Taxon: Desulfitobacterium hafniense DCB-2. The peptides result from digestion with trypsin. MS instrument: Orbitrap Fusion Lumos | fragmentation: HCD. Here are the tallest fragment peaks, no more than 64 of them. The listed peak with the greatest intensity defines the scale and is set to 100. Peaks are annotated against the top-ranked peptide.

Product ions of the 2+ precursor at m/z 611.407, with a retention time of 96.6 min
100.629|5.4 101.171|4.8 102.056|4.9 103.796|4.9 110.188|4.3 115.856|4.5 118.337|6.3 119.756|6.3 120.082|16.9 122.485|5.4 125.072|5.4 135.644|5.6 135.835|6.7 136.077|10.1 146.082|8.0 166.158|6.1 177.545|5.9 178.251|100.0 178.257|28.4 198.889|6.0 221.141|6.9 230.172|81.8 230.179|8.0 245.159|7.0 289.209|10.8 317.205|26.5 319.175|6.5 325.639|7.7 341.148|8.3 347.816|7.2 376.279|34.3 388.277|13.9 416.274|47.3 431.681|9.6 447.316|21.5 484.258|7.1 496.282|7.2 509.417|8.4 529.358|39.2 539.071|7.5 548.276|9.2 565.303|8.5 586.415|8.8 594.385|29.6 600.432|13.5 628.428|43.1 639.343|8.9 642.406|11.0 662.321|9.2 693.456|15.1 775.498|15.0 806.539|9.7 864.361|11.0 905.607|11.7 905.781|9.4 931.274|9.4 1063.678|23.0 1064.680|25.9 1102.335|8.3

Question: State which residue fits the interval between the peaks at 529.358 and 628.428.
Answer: A difference of 99.070 is observed; it matches valine (V), residue mass 99.068.

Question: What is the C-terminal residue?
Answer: K = lysine.

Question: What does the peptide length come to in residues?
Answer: Length: 7 residues.

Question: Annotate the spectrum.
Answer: 376.28 -> y1 +K(tmt); 447.32 -> y2 +A; 594.39 -> y3 +F; 693.46 -> y4 +V; 806.54 -> y5 +L; 905.61 -> y6 +V; 317.21 -> b1 +(tmt)-S; 416.27 -> b2 +V; 529.36 -> b3 +L; 628.43 -> b4 +V; 775.50 -> b5 +F; 289.21 -> a1; 388.28 -> a2; 600.43 -> a4; 120.08 -> imm. F; 230.17 -> cleaved tag

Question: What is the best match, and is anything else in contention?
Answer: (tmt)-SVLVFAK(tmt) (prob. 99%)

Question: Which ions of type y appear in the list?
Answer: y1, y2, y3, y4, y5 and y6.

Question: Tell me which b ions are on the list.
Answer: b1, b2, b3, b4 and b5.